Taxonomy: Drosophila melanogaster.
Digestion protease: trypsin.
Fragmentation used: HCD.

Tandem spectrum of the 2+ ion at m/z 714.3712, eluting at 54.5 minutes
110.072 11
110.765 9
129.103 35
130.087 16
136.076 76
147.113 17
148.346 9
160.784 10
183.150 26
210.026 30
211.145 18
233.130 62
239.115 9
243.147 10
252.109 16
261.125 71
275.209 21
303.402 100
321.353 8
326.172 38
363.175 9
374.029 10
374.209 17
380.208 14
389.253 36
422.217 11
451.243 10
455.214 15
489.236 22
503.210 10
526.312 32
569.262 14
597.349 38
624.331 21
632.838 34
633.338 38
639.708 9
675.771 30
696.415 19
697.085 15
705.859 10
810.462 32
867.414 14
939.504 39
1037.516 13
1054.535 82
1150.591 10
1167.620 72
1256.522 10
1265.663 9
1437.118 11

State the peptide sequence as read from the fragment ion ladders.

Given a precursor m/z of 714.3712 and a charge of 2+, the neutral mass equals 1426.728 Da.

y ions, from the C-terminus, starting at water plus a proton (19.018):
y1 147.113: +128.095 = K
y2 275.209: +128.096 = K
y3 389.253: +114.044 = N
y4 526.312: +137.059 = H
y5 597.349: +71.037 = A
y6 696.415: +99.066 = V
y7 810.462: +114.047 = N
y8 939.504: +129.042 = E
y9 1054.535: +115.031 = D
y10 1167.620: +113.085 = L/I
Going from the last y ion to the whole peptide (MH+): 260.12 = a gap, perhaps L/I + M(+15.99), or P + Y

b series, N-terminal residue first, counted from a proton (1.007):
b2 261.125: +260.118 = a gap, perhaps L/I + M(+15.99), or P + Y
b3 374.209: +113.084 = L/I
b4 489.236: +115.027 = D

From these steps alone: [260.118 Da]LDENVAHNKK. L = Leu or Ile.

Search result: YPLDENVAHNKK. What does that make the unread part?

260.118 Da is YP, whose residues add up to 260.116.
Total: 1426.720 Da calculated, 1426.728 Da from the precursor.

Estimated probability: 0.99
Annotation: imm(H) (110.072), y1-H2O (129.103), y1-NH3 (130.087), imm(Y) (136.076), y1 (147.113), PL-CO internal (183.150), PL internal (211.145), a2 (233.130), NK internal (243.147), HN internal (252.109), b2 (261.125), y2 (275.209), PLD internal (326.172), b3 (374.209), HNK internal (380.208), y3 (389.253), NVAH internal (422.217), AHNK internal (451.243), PLDE internal (455.214), b4 (489.236), y4 (526.312), PLDEN internal (569.262), y5 (597.349), y11-NH3^2 (624.331), y11^2 (632.838), y11^2 isotope (633.338), y6 (696.415), prec-NH3^2 (705.859), y7 (810.462), y8 (939.504), y9 (1054.535), y10-NH3 (1150.591), y10 (1167.620)